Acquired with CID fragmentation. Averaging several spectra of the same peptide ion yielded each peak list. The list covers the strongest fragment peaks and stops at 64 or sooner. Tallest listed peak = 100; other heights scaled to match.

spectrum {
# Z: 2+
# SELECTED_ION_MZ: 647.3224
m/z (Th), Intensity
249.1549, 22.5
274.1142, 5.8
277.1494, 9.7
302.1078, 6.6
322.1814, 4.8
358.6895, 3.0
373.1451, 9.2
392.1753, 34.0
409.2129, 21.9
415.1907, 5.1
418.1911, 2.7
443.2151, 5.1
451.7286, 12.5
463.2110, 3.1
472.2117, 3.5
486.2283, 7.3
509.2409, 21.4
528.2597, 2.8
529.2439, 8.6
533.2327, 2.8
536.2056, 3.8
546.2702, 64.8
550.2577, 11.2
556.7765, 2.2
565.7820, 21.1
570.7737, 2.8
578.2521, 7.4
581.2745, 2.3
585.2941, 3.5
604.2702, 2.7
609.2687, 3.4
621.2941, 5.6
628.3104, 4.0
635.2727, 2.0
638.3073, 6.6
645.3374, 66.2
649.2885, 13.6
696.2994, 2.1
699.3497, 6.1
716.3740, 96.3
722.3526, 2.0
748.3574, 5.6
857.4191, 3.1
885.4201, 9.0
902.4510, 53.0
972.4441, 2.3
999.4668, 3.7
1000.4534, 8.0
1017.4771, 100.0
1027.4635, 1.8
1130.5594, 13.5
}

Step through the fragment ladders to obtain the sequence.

Taking the precursor at m/z 647.3224 with its charge of 2+, we get a neutral mass of 1292.630 Da.

y series (read from the C-terminus; start 19.018, water plus a proton):
y2 322.1814: +303.1636 = maybe F + R; order not shown
y3 409.2129: +87.0315 = S
y4 546.2702: +137.0573 = H
y5 645.3374: +99.0672 = V
y6 716.3740: +71.0366 = A
y7 902.4510: +186.0770 = W
y8 1017.4771: +115.0261 = D
y9 1130.5594: +113.0823 = L/I
From the last y ion up to MH+: 163.08 = Y

b series, read from the N-terminus, beginning at a proton (1.007):
b2 277.1494: +276.1421 = maybe L/I + Y; order not shown
b3 392.1753: +115.0259 = D
b4 578.2521: +186.0768 = W
b5 649.2885: +71.0364 = A
b6 748.3574: +99.0689 = V
b7 885.4201: +137.0627 = H
b8 972.4441: +87.0240 = S
Remaining mass between the last b ion and MH+ - H2O: 303.18 = maybe F + R; order not shown

Combined: YLDWAVHS(303.1636 Da). These steps give only the mass of each gap. I and L are not distinguished.

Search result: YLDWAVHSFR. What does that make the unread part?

FR weighs 303.170, for the gap of 303.1636.
Whole peptide: calculated 1292.630 Da, measured 1292.630.

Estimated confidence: 0.99
Fragment ions: 322.1814 -> y2, 409.2129 -> y3, 546.2702 -> y4, 645.3374 -> y5, 716.3740 -> y6, 358.6895 -> y6 2+, 902.4510 -> y7, 451.7286 -> y7 2+, 1017.4771 -> y8, 509.2409 -> y8 2+, 1130.5594 -> y9, 565.7820 -> y9 2+, 277.1494 -> b2, 392.1753 -> b3, 578.2521 -> b4, 649.2885 -> b5, 748.3574 -> b6, 885.4201 -> b7, 972.4441 -> b8, 528.2597 -> y4-H2O, 529.2439 -> y4-NH3, 628.3104 -> y5-NH3, 699.3497 -> y6-NH3, 999.4668 -> y8-H2O, 1000.4534 -> y8-NH3, 556.7765 -> y9-H2O 2+, 249.1549 -> a2, 550.2577 -> a4, 621.2941 -> a5, 857.4191 -> a7, 638.3073 -> parent-H2O 2+, 274.1142 -> int. DW-CO, 302.1078 -> int. DW, 373.1451 -> int. DWA, 415.1907 -> int. LDW, 472.2117 -> int. DWAV, 486.2283 -> int. LDWA